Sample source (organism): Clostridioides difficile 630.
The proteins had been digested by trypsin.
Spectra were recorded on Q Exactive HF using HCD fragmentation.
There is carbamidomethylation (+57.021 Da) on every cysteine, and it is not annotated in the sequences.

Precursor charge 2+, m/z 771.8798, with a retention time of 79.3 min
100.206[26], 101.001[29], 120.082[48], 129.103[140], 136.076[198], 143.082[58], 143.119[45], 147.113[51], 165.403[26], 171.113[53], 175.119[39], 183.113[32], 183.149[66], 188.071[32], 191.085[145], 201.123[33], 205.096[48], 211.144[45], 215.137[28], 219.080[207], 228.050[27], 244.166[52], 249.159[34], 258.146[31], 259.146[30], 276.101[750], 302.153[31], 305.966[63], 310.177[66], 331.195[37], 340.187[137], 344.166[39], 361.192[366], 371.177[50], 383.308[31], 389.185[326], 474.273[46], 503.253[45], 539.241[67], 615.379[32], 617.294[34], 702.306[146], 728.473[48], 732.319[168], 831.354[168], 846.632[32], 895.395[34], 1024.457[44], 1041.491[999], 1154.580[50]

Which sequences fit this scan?
SMGLIPIEYNDYK
Confidence in the match: very high

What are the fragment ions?
129.103 is y1-H2O; 136.076 is immonium Y; 143.119 is GL-CO internal; 147.113 is y1; 171.113 is GL internal; 183.149 is IP-CO internal; 191.085 is a2; 211.144 is IP internal; 219.080 is b2; 276.101 is b3; 302.153 is MGL internal; 310.177 is y2; 340.187 is PIE internal; 361.192 is a4; 371.177 is b4-H2O; 389.185 is b4; 503.253 is PIEY internal; 539.241 is y4; 617.294 is PIEYN internal; 702.306 is y5; 732.319 is PIEYND internal; 831.354 is y6; 1024.457 is y8-NH3; 1041.491 is y8; 1154.580 is y9

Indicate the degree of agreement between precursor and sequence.
Taking 771.8791 as the calculated m/z, the error equals +0.9 ppm.

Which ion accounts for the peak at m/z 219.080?
m/z 219.080 is assigned as b2, that is, the first 2 residues (SM), charge 1+.

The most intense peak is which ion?
m/z 1041.491 = y8; the last 8 residues (PIEYNDYK), charge 1+.